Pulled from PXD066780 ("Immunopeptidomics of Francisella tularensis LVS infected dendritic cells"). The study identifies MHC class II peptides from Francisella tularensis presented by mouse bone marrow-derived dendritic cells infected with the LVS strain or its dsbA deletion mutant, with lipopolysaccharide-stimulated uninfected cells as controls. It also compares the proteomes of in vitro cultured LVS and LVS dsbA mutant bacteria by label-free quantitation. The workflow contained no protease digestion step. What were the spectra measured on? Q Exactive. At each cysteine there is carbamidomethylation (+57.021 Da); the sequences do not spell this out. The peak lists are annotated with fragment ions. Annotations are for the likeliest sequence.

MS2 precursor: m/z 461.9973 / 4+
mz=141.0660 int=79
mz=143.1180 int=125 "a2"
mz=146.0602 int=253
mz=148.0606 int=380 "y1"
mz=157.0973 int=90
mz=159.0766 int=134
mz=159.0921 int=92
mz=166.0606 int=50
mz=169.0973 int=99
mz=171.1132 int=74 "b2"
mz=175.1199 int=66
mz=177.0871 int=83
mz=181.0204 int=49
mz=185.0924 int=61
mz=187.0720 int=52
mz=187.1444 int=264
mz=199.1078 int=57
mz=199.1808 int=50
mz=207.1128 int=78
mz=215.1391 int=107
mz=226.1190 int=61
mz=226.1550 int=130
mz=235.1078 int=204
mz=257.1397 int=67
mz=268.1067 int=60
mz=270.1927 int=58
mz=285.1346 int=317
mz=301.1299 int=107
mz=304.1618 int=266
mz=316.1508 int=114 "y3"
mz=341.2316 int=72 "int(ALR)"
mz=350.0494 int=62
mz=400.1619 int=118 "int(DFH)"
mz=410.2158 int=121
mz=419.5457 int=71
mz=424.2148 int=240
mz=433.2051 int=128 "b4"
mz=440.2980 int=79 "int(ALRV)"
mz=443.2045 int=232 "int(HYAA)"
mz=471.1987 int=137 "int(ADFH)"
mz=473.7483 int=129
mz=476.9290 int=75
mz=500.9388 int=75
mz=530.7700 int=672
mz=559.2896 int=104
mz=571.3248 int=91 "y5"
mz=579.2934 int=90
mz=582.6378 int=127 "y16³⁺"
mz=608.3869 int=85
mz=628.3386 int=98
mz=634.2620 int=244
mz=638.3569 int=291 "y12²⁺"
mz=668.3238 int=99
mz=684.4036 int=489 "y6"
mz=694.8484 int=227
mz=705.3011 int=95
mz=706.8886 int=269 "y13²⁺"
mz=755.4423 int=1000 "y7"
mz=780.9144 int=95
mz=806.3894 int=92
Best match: VADFHYAASKALRVPAE
Assignment confidence: 0.99
Alternative assignments: -
Molecular formula: C84H129N23O24 | Bonds covered: 9 of 16 | Observed mass: 1843.960 Da